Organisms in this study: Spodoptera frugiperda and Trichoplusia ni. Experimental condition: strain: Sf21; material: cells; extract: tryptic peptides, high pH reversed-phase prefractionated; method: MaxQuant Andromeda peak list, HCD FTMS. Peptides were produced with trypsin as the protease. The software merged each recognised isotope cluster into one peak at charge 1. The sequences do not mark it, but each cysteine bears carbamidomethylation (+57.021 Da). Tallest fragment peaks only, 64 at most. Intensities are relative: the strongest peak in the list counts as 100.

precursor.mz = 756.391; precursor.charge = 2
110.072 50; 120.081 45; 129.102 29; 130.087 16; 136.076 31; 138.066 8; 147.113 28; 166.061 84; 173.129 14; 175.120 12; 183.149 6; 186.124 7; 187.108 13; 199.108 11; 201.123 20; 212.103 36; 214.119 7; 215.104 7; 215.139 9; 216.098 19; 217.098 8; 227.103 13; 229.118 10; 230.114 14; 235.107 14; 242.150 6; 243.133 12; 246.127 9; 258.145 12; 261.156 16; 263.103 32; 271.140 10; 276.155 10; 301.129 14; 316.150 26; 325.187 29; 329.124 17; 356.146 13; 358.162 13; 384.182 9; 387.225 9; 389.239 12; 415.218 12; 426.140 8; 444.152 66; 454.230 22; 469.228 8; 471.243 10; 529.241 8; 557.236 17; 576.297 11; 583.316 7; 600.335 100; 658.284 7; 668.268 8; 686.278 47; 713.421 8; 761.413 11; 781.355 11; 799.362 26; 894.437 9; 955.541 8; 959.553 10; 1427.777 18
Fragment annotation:
* 147.113 = y1
* 276.155 = y2
* 389.239 = y3
* 600.335 = y5
* 713.421 = y6
* 955.541 = y8
* 166.061 = b1
* 329.124 = b2
* 444.152 = b3
* 557.236 = b4
* 686.278 = b5
* 799.362 = b6
* 129.102 = y1-H2O
* 130.087 = y1-NH3
* 258.145 = y2-H2O
* 426.140 = b3-H2O
* 668.268 = b5-H2O
* 781.355 = b6-H2O
* 894.437 = b7-H2O
* 138.066 = a1
* 301.129 = a2
* 529.241 = a4
* 658.284 = a5
* 201.123 = internal DL-CO
* 212.103 = internal PN
* 215.139 = internal LE-CO
* 229.118 = internal DL
* 243.133 = internal LE
* 325.187 = internal IPN
* 358.162 = internal DLE
* 454.230 = internal PNLE
* 471.243 = internal DLEL
* 110.072 = imm H
* 136.076 = imm Y
Plausible peptides:
* [+27.9949]-HYDLELIPNLEK (90%)
Modified residues: formylation on the N-terminus | Chemical formula: C69H106N16O22 | Theoretical neutral mass: 1510.7668 Da | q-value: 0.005 | Measured neutral mass: 1510.767 Da | Order not shown by the fragments: P8-N9